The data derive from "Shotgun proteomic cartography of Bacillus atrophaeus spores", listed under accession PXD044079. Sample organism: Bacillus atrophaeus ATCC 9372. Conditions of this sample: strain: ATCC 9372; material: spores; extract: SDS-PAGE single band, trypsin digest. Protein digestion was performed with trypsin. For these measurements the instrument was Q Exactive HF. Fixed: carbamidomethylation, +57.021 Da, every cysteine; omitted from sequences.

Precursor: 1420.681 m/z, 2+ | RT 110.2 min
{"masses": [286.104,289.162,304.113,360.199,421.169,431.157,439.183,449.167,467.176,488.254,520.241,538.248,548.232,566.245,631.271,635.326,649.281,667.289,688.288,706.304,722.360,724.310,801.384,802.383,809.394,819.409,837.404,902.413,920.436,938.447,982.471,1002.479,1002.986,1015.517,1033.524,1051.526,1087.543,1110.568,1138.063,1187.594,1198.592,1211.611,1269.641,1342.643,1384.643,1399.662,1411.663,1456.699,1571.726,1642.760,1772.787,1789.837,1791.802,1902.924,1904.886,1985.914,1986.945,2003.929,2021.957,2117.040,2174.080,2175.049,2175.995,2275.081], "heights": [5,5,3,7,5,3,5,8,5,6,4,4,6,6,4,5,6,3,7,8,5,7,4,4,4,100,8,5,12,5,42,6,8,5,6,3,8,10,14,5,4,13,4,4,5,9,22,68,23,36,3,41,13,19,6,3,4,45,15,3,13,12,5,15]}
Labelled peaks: y3 +GRG (289.16); y4 +A (360.20); y5 +Q (488.25); y6 +F (635.33); y7 +S (722.36); y8 +P (819.41); y9 +Y (982.47); y10 +K (1110.57); y11 +T (1211.61); y12 +M (1342.64); y13 +G (1399.66); y14 +G (1456.70); y15 +D (1571.73); y16 +A (1642.76); y17 +F (1789.84); y18 +L (1902.92); y19 +T (2003.93); y19 2+ (1002.48); y20 +I (2117.04); y21 +G (2174.08); y21 2+ (1087.54); y22 +T (2275.08); y22 2+ (1138.06); y23 2+ +V (1187.59); b3 +ESS (304.11); b4 +Y (467.18); b5 +V (566.25); b6 +T (667.29); b7 +G (724.31); b8 +I (837.40); b9 +T (938.45); b10 +L (1051.53); b11 +F (1198.59); b12 +A (1269.64); b13 +D (1384.64); b19 (2021.96); y8-H2O (801.38); y8-NH3 (802.38); y17-NH3 (1772.79); y19-H2O (1985.91); y19-NH3 (1986.95); b3-H2O (286.10); b4-H2O (449.17); b5-H2O (548.23); b6-H2O (649.28); b7-H2O (706.30); b9-H2O (920.44); b10-H2O (1033.52); b19-NH3 2+ (1002.99); a4 (439.18); a5 (538.25); prec-H2O 2+ (1411.66)
Putative IDs:
  ESSYVTGITLFADGGMTKYPSFQAGRG | 99%
PTMs: none
Matched intensity: 90%
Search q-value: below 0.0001
From protein: Glucose-1-dehydrogenase (BATR1942_20675, A0ABM5M4J9)
Protein's organism: Bacillus atrophaeus
Measured neutral mass: 2839.347 Da
Residues whose order the peaks leave open: E1-S3, G25-G27